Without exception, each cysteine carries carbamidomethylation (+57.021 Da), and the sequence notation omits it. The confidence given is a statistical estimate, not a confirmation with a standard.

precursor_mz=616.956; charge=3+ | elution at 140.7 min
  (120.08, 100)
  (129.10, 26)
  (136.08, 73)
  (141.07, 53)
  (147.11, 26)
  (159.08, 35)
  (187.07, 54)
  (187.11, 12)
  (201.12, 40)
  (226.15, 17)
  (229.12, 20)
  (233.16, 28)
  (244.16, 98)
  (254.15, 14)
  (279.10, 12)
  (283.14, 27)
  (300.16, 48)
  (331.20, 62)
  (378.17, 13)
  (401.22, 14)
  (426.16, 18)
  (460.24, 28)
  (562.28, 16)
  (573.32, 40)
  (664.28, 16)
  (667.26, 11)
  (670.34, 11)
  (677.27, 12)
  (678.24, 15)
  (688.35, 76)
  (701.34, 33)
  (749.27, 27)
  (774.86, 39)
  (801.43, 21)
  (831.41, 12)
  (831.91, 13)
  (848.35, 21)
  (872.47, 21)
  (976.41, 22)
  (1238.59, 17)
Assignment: ADLFYDVEALDLESPK, carrying an aluminium ion in place of three protons (+23.958 Da) at an undetermined site [0.90]
Protein match: Histidine-rich glycoprotein (HRG, P04196) | Position in protein: 220-235
Annotation:
m/z 120.08: imm(F)
m/z 129.10: y1-H2O
m/z 136.08: imm(Y)
m/z 147.11: y1
m/z 159.08: a2
m/z 187.07: b2
m/z 201.12: int. DL-CO
m/z 226.15: y2-H2O
m/z 229.12: int. DL
m/z 244.16: y2
m/z 300.16: b3
m/z 331.20: y3
m/z 401.22: y7 2+
m/z 460.24: y4
m/z 573.32: y5
m/z 670.34: y6-H2O
m/z 688.35: y6
m/z 749.27: b6
m/z 801.43: y7
m/z 831.91: y14 2+
m/z 848.35: b7
m/z 872.47: y8

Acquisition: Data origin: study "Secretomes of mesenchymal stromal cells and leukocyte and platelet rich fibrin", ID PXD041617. Taxon: Homo sapiens. The sample: material: L-PRF conditioned medium; extract: conditioned medium, 3 kDa ultrafiltration. Protein digestion was performed with trypsin. The instrument was LTQ Orbitrap Elite, and the fragmentation method was HCD.